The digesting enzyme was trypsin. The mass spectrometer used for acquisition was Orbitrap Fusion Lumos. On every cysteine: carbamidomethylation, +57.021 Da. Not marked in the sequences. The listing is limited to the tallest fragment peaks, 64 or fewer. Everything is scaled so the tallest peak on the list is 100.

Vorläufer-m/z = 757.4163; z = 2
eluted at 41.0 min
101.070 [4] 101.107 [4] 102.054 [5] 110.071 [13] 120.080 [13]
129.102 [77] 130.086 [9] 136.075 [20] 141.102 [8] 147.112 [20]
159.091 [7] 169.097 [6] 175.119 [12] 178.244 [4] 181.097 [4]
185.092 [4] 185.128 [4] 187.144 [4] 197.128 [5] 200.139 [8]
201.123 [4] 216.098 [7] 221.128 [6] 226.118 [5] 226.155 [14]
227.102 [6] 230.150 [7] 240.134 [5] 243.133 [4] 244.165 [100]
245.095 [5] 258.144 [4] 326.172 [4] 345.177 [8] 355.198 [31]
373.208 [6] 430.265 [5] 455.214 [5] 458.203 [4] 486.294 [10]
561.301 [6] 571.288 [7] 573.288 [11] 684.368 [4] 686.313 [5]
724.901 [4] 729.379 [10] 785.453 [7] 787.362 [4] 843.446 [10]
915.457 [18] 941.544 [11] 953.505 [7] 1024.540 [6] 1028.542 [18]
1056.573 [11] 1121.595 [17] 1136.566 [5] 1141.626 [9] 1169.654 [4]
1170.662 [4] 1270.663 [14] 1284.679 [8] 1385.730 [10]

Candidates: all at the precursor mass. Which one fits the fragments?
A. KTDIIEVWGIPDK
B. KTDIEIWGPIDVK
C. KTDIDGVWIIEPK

The answer is C, KTDIDGVWIIEPK. Series b and y, matched ions: 8 for A, 8 for B and 19 for C.

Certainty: 99%
Fragment ions:
  101.107 a1
  102.054 E immonium
  129.102 y1-H2O
  130.086 y1-NH3
  147.112 y1
  159.091 W immonium
  226.155 y2-H2O
  227.102 int. EP
  230.150 b2
  243.133 int. IE
  244.165 y2
  345.177 b3
  355.198 y3-H2O
  373.208 y3
  458.203 int. DGVW
  486.294 y4
  573.288 b5
  684.368 b12++
  729.379 b7
  785.453 y6
  915.457 b8
  941.544 y8
  1028.542 b9
  1056.573 y9
  1141.626 b10
  1169.654 y10
  1170.662 y10 M+1
  1270.663 b11
  1284.679 y11
  1385.730 y12